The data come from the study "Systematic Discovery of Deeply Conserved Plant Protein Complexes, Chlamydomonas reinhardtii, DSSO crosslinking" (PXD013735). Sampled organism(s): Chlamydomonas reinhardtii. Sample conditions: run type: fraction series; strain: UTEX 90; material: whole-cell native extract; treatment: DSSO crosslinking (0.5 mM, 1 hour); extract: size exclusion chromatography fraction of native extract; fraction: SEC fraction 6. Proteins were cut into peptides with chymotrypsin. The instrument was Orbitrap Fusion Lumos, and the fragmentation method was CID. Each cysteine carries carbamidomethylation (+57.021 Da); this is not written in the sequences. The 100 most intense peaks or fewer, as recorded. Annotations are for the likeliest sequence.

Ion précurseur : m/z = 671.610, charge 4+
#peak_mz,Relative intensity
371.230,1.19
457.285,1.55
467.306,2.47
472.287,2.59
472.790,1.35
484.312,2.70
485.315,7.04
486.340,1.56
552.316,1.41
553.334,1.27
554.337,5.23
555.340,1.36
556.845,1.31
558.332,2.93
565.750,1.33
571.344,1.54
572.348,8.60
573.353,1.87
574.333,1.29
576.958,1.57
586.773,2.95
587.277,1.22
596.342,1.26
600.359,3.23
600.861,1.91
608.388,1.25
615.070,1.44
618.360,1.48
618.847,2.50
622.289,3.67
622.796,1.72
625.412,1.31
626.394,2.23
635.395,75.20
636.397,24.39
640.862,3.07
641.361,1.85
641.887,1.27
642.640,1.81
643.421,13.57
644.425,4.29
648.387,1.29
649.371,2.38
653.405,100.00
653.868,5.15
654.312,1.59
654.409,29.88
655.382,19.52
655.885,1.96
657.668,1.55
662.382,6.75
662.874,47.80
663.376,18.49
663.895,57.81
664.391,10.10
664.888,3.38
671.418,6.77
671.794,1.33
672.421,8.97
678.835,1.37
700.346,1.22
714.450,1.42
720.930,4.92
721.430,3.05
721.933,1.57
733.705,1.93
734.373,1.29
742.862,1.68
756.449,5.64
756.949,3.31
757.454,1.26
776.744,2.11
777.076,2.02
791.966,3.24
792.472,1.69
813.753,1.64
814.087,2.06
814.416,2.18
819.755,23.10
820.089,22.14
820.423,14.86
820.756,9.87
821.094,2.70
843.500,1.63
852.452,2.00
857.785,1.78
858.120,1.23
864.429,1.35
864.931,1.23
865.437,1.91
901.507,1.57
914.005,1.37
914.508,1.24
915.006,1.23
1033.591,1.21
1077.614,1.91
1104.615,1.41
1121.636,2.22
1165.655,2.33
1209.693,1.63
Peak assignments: 486.340 y4; 714.450 y6 +EV; 843.500 y7 +E; 556.845 y9++ +RI; 600.359 y10++ +S; 720.930 y12++ +LQ; 756.449 y13++ +A; 791.966 y14++ +A; 914.005 y16++ +DE; 776.744 y20+++; 819.755 y21+++ +E; 615.070 y21++++; 586.773 b10++; 622.289 b11++ +A; 678.835 b12++ +L; 742.862 b13++ +Q; 864.429 b15++ +SR; 700.346 b18+++ +IEE; 655.382 y11-H2O++; 587.277 b10++ M+1; 600.861 y10++ M+1; 622.796 b11++ M+1; 655.885 y11-H2O++ M+1; 721.430 y12++ M+1; 721.933 y12++ M+2; 756.949 y13++ M+1; 757.454 y13++ M+2; 777.076 y20+++ M+1; 792.472 y14++ M+1; 820.089 y21+++ M+1; 820.423 y21+++ M+2; 820.756 y21+++ M+3; 864.931 b15++ M+1; 865.437 b15++ M+2; 914.508 y16++ M+1; 915.006 y16++ M+2
Sequence: LIECRGQDEAALQSRIEEVVRVL
How sure: confident
Also possible: n/a
Modified residues: only the fixed ones
Molecular formula: C113H195N35O38S
Theoretical neutral mass: 2682.4123 Da
Intensity explained: 23%
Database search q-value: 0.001
Measured neutral mass: 2682.411 Da